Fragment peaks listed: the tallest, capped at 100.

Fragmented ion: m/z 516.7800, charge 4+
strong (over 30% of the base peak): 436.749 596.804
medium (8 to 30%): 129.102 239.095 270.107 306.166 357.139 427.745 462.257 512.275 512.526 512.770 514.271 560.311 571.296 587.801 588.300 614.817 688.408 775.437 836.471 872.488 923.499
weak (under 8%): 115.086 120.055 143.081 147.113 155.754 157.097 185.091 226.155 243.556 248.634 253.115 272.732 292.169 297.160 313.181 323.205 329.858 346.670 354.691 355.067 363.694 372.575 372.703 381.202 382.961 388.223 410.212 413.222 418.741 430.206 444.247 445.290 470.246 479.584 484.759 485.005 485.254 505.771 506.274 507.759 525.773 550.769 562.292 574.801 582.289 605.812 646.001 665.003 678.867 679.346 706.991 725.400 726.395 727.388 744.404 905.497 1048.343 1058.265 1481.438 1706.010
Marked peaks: 147.113 -> y1 +K, 445.290 -> y4 +RAA, 560.311 -> y5 +D, 688.408 -> y6 +K, 775.437 -> y7 +S, 388.223 -> y7^2, 872.488 -> y8 +P, 436.749 -> y8^2, 571.296 -> y11^2 +PGD, 381.202 -> y11^3, 614.817 -> y12^2 +S, 410.212 -> y12^3, 678.867 -> y13^2 +K, 727.388 -> y14^2 +P, 485.254 -> y14^3, 143.081 -> b2 +AA, 413.222 -> b4 +NR, 514.271 -> b5 +T, 306.166 -> b6^2 +P, 354.691 -> b7^2 +P, 836.471 -> b8 +K, 418.741 -> b8^2, 923.499 -> b9 +S, 462.257 -> b9^2, 596.804 -> b12^2 +PGD, 129.102 -> y1-18, 427.745 -> y8-18^2, 562.292 -> y11-18^2, 605.812 -> y12-18^2, 248.634 -> b5-18^2, 297.160 -> b6-18^2, 905.497 -> b9-18, 587.801 -> b12-18^2, 588.300 -> b12-17^2, 115.086 -> a2, 512.275 -> prec-18^4, 512.526 -> prec-17^4, 157.097 -> SP-28 internal, 185.091 -> SP internal, 226.155 -> PK internal, 270.107 -> PGD internal, 323.205 -> PPK internal, 357.139 -> SPGD internal, 582.289 -> PKSPGD internal
First choice: AANRTPPKSPGDPSKDRAAK 0.90
Mods: none
Molecular formula: C86H146N30O29
Error: +1.8 ppm
Bonds covered: 13 of 19
Precursor neutral mass: 2063.091 Da

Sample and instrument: The origin of the sample is Homo sapiens. Peptides were generated by digestion with trypsin. Fragmentation was carried out by HCD.